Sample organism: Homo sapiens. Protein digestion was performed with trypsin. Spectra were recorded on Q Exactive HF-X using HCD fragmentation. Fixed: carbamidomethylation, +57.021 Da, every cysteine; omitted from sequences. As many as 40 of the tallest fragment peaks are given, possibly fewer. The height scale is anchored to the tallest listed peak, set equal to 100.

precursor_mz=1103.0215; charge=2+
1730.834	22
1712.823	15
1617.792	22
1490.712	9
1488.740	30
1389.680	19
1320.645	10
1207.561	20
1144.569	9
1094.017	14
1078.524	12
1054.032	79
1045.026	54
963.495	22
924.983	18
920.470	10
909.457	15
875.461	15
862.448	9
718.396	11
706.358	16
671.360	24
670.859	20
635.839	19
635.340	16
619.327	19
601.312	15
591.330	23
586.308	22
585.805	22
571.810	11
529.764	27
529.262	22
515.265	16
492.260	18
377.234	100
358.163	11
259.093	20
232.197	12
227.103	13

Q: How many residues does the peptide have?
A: Its length is 19 residues.

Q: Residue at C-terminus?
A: Lysine (K)

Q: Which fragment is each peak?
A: y3 = 377.23, y4 = 492.26, y5 = 591.33, y6 = 706.36, y8 = 862.45, y9 = 963.50, y10 = 1078.52, y11 = 1207.56, y12 = 1320.65, b2 = 259.09, b3 = 358.16, b5 = 619.33, b6 = 718.40, y13-H3PO4 = 1389.68, y14-H3PO4 = 1488.74, y15-H3PO4 = 1617.79, y16-H3PO4++ = 875.46, y17-H3PO4++ = 924.98, b5-H2O = 601.31, b10-H3PO4 = 1144.57, b16-H3PO4 = 1730.83, prec-H3PO4++ = 1054.03, prec-H2O++ = 1094.02, int PE = 227.10, int VK[+4.0251] = 232.20

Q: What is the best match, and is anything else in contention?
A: EEVK[+4.0251]EVS[+79.9663]IEDTGVDVDPEK[+4.0251]
Estimated probability: 0.99

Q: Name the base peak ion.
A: The peak at m/z 377.234 is y3: the last 3 residues (PEK), charge 1+.

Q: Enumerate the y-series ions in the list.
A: y3, y4, y5, y6, y8, y9, y10, y11 and y12.